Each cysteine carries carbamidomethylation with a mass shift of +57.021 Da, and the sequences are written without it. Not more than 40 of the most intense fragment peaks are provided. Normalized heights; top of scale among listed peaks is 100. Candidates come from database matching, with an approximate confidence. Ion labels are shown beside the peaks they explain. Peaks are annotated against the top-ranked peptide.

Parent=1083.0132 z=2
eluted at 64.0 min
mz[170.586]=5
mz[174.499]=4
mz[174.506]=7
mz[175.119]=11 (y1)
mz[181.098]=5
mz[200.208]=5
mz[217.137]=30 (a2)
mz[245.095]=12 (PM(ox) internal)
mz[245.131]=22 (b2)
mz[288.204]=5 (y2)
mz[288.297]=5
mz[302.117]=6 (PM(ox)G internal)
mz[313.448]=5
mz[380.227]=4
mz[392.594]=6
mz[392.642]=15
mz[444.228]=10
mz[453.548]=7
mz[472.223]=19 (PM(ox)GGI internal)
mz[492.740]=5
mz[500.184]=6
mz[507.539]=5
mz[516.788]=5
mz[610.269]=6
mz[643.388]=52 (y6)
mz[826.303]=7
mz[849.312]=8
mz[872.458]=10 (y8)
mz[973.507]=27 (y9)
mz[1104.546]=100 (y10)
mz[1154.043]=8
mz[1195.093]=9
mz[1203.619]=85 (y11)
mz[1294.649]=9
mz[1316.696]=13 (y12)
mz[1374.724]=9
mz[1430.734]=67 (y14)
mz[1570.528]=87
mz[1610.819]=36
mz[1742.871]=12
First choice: MLMDPM(ox)GGIVMTNDGNAILR
Probability correct: 65%
Competing matches: MLM(ox)DPMGGIVMTNDGNAILR (30%)
Localization is not certain.
Protein: T-complex protein 1 subunit gamma (A0A3Q0KEY1)

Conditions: The sample material stems from Schistosoma mansoni. Conditions of this sample: material: esophageal fragment; time: adult, 45 days after mouse infection. The digesting enzyme was trypsin.